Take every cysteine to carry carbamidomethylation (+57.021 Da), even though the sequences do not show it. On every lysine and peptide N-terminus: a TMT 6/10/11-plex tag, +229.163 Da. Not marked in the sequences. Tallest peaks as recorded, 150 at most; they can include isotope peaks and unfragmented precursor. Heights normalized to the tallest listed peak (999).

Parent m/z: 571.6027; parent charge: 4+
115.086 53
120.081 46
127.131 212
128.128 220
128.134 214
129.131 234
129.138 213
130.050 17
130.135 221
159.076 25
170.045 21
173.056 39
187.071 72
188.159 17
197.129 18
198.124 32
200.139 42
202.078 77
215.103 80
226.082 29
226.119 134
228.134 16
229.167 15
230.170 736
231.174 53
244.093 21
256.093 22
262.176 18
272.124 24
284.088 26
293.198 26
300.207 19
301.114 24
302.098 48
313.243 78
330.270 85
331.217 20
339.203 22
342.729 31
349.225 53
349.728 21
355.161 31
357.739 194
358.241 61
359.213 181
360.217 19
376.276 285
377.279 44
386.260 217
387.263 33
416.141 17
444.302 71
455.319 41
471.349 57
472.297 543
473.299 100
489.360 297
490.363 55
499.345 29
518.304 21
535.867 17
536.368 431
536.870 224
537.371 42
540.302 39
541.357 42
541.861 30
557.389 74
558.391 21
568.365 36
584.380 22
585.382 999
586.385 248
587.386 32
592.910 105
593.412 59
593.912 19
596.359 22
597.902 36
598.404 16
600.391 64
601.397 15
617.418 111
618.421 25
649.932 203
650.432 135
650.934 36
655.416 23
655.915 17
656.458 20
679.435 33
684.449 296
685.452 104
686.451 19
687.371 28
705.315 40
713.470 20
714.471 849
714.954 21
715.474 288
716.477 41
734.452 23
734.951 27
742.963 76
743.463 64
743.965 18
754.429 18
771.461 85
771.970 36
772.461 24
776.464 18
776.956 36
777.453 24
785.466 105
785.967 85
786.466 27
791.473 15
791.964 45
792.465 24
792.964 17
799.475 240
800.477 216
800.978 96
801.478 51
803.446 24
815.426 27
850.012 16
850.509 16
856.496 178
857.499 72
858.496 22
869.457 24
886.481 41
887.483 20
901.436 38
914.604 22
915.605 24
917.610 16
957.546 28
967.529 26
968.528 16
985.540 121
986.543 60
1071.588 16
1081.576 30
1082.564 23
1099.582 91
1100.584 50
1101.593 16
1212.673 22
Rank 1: EILVDGENIKPQIK
Match probability: 99%
Lower-ranked matches: nothing close
Error: -0.1 ppm | Explained intensity: 86% | Cleavages seen: 13 of 13 | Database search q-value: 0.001 | Precursor neutral mass: 2282.382 Da
Assignments:
m/z 376.276: y1 +K
m/z 489.360: y2 +I
m/z 617.418: y3 +Q
m/z 714.471: y4 +P
m/z 357.739: y4²⁺
m/z 536.368: y5²⁺ +K
m/z 592.910: y6²⁺ +I
m/z 649.932: y7²⁺ +N
m/z 742.963: y9²⁺ +GE
m/z 850.012: y11²⁺ +VD
m/z 359.213: b1 +E
m/z 472.297: b2 +I
m/z 585.382: b3 +L
m/z 684.449: b4 +V
m/z 799.475: b5 +D
m/z 856.496: b6 +G
m/z 985.540: b7 +E
m/z 1099.582: b8 +N
m/z 1212.673: b9 +I
m/z 785.466: b10²⁺ +K
m/z 471.349: y2-H2O
m/z 600.391: y3-NH3
m/z 349.225: y4-NH3²⁺
m/z 734.452: y9-NH3²⁺
m/z 791.473: y10-H2O²⁺
m/z 791.964: y10-NH3²⁺
m/z 967.529: b7-H2O
m/z 1081.576: b8-H2O
m/z 1082.564: b8-NH3
m/z 776.464: b10-H2O²⁺
m/z 776.956: b10-NH3²⁺
m/z 331.217: a1
m/z 444.302: a2
m/z 557.389: a3
m/z 656.458: a4
m/z 957.546: a7
m/z 1071.588: a8
m/z 159.076: internal-GE-CO
m/z 173.056: internal-DG
m/z 187.071: internal-GE
m/z 198.124: internal-PQ-CO
m/z 200.139: internal-NI-CO
m/z 215.103: internal-VD
m/z 226.082: internal-EN-H2O
m/z 226.119: internal-PQ
m/z 228.134: internal-NI
m/z 244.093: internal-EN
m/z 272.124: internal-VDG
m/z 284.088: internal-DGE-H2O
m/z 301.114: internal-GEN
m/z 302.098: internal-DGE
m/z 339.203: internal-PQI
m/z 416.141: internal-DGEN
m/z 455.319: internal-KP
m/z 230.170: intact tag
m/z 127.131: reporter ion
m/z 128.128: reporter ion
m/z 128.134: reporter ion
m/z 129.131: reporter ion
m/z 129.138: reporter ion
m/z 130.135: reporter ion
m/z 231.174: intact tag+i
m/z 349.728: y4-NH3²⁺+i
m/z 358.241: y4²⁺+i
m/z 360.217: b1+i
m/z 377.279: y1+i
m/z 473.299: b2+i
m/z 490.363: y2+i
m/z 536.870: y5²⁺+i
m/z 537.371: y5²⁺+2i
m/z 558.391: a3+i
m/z 586.385: b3+i
m/z 587.386: b3+2i
m/z 593.412: y6²⁺+i
m/z 593.912: y6²⁺+2i
m/z 601.397: y3-NH3+i
m/z 618.421: y3+i
m/z 650.432: y7²⁺+i
m/z 650.934: y7²⁺+2i
m/z 685.452: b4+i
m/z 686.451: b4+2i
m/z 715.474: y4+i
m/z 716.477: y4+2i
m/z 734.951: y9-NH3²⁺+i
m/z 743.463: y9²⁺+i
m/z 743.965: y9²⁺+2i
m/z 777.453: b10-NH3²⁺+i
m/z 785.967: b10²⁺+i
m/z 786.466: b10²⁺+2i
m/z 792.465: y10-NH3²⁺+i
m/z 792.964: y10-NH3²⁺+2i
m/z 800.477: b5+i
m/z 801.478: b5+2i
m/z 850.509: y11²⁺+i
m/z 857.499: b6+i
m/z 858.496: b6+2i
m/z 968.528: b7-H2O+i
m/z 986.543: b7+i
m/z 1100.584: b8+i
m/z 1101.593: b8+2i

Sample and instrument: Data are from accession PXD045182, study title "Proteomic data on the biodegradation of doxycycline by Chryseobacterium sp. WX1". Sample organism: Chryseobacterium sp. P567. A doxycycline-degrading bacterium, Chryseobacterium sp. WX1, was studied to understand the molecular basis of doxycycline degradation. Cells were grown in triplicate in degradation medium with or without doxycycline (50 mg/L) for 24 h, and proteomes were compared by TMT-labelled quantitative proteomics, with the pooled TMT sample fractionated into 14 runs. Sample details: strain: WX1; material: cells; time: 24 h; medium: doxycycline degradation medium. Proteolysis: trypsin. Spectra were acquired by HCD fragmentation; the instrument was Orbitrap Exploris 480.